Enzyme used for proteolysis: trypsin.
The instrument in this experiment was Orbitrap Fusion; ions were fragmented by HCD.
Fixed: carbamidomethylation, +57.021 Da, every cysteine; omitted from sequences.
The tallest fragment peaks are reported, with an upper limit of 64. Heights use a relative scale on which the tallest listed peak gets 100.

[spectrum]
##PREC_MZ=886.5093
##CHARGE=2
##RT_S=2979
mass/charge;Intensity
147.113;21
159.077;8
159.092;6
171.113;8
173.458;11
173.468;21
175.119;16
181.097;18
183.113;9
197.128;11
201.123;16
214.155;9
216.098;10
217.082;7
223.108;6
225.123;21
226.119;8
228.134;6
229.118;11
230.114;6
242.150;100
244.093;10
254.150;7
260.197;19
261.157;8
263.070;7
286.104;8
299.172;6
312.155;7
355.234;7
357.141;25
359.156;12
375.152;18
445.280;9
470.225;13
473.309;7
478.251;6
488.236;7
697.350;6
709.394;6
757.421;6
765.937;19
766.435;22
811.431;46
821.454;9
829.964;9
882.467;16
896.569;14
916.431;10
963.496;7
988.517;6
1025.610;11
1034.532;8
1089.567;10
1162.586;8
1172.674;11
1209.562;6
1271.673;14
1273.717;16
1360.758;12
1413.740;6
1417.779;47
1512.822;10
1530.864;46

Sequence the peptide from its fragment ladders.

The 2+ precursor at m/z 886.5093 corresponds to a neutral mass of 1771.004 Da.

Reading from the C-terminal end, the y series starts at water plus a proton (19.018):
y1 147.113: +128.095 = K
y2 260.197: +113.084 = L/I
y4 473.309: +213.112 = a mass that would fit G + R, or N + V
y 896.569: +423.260 = a stretch that the mass alone does not identify
y 1025.610: +129.041 = E
y 1172.674: +147.064 = F
y 1273.717: +101.043 = T
y 1360.758: +87.041 = S
y 1417.779: +57.021 = G
y 1530.864: +113.085 = L/I
Delta (MH+ - last y): 241.15 = a mass that would fit L/I + Q

b series, N-terminal residue first, counted from a proton (1.007):
b2 242.150: +241.143 = a mass that would fit L/I + Q
b3 355.234: +113.084 = L/I
b 1089.567: +734.333 = a stretch that the mass alone does not identify
b 1413.740: +324.173 = a stretch that the mass alone does not identify
b 1512.822: +99.082 = V
Delta mass, final b ion to full peptide (MH+ minus water): 241.18 = a mass that would fit K + L/I

Across the two ladders, b 1089.567 to the complement of y 896.569: 213.12 = a mass that would fit G + R, or N + V
Across the two ladders, b 1089.567 to the complement of y 473.309: 210.14 = a mass that would fit L/I + P
Across the two ladders, b 1413.740 to the complement of y 473.309: 114.03 = N

Putting the steps together: {241.143}LGSTFE{213.12}{210.14}NVLK. This is not a full sequence. Read L as L or I.

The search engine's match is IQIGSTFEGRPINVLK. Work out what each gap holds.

IQ accounts for the 241.143 gap (calc. 241.143).
GR accounts for the 213.12 gap (calc. 213.123).
PI accounts for the 210.14 gap (calc. 210.137).
Whole peptide: calculated 1770.999 Da, measured 1771.004.

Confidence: 99%
Assigned peaks:
mz,ion
147.11,y(1)
260.20,y(2)
473.31,y(4)
896.57,y(8)
1025.61,y(9)
1172.67,y(10)
1273.72,y(11)
1360.76,y(12)
1417.78,y(13)
709.39,y(13)^2+
1530.86,y(14)
765.94,y(14)^2+
829.96,y(15)^2+
242.15,b(2)
355.23,b(3)
1089.57,b(10)
1413.74,b(13)
1512.82,b(14)
757.42,y(14)-17^2+
821.45,y(15)-17^2+
225.12,b(2)-17
214.16,a(2)
171.11,internal IG
228.13,internal IN
299.17,internal QIG
766.44,y(14)^2+ isotope